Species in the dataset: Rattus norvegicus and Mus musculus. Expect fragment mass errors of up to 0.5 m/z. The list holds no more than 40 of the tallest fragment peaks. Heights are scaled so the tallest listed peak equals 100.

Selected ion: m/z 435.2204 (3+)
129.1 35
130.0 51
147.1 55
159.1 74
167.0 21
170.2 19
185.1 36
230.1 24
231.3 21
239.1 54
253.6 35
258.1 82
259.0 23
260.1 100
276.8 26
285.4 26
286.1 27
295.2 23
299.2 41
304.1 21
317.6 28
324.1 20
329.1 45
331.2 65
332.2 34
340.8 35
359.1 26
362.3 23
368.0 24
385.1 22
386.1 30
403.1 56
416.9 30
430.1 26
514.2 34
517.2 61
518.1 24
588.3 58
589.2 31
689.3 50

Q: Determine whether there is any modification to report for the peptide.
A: Yes, the peptide is modified: oxidation on M3.

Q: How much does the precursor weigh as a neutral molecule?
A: 1302.639 Da, which is the difference m/z − 1.00728 multiplied by 3.

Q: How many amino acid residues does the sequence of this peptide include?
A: Residues: 11.

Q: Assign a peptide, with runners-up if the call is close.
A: HTM(+15.99)QTTAWALK 99%

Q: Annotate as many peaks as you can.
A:
129.1: y(1)-H2O
147.1: y(1)
159.1: Imm-W
239.1: b(2)
260.1: y(2)
295.2: y(5)(2+)
331.2: y(3)
359.1: b(6)(2+)
368.0: b(3)-H2O
385.1: b(7)-H2O(2+)
386.1: b(3)
514.2: b(4)
517.2: y(4)
518.1: y(4) 13C
588.3: y(5)
689.3: y(6)

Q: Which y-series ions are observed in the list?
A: y1, y2, y3, y4, y5 and y6.

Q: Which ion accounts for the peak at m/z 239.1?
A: The m/z 239.1 peak is b(2), meaning the first 2 residues (HT), charge 1+.

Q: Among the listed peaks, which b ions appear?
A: b2, b3, b4 and b6.